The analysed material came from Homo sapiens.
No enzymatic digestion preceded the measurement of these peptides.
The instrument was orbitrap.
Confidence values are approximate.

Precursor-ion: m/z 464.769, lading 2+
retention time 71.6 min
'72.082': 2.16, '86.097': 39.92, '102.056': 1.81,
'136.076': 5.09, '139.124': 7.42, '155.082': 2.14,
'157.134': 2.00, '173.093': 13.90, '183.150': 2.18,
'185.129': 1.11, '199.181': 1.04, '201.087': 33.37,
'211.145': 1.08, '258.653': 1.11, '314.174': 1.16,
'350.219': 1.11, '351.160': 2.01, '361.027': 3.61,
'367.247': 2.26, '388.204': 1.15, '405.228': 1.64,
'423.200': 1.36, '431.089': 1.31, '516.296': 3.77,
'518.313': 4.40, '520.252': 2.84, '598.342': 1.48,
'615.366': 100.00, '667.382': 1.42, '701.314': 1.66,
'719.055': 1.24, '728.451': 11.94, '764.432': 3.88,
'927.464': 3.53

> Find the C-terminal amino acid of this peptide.
Valine, i.e. V.

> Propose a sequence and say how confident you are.
AEIPLRMV (very strong)

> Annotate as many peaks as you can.
72.082,imm V
86.097,imm L/I
102.056,imm E
173.093,a2
183.150,int. IP-CO
201.087,b2
211.145,int. IP
314.174,b3
367.247,int. PLR
388.204,y3-NH3
405.228,y3
518.313,y4
598.342,y5-NH3
615.366,y5
728.451,y6

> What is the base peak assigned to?
You are looking at y5 at m/z 615.366, which corresponds to the last 5 residues (PLRMV), charge 1+.